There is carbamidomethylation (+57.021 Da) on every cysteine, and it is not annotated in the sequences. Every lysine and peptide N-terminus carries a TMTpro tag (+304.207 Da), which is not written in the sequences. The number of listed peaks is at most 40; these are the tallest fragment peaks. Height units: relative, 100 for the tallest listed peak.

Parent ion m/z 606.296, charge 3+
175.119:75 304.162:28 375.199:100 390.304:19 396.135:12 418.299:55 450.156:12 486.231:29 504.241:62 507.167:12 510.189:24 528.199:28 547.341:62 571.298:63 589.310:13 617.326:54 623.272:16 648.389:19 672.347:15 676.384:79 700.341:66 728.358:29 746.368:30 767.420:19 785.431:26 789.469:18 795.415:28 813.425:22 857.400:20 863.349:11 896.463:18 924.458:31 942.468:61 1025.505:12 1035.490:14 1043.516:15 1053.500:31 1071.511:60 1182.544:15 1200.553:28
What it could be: no reliable match

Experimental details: Sample source (organism): Python bivittatus. Sample details: material: heart ventricle tissue; mixed: pooled feeding timepoints (TMT multiplex). Proteolysis: trypsin. MS instrument: Q Exactive HF-X. Peaks come from MaxQuant's processed lists, in which most multiply charged fragments are given as 1+.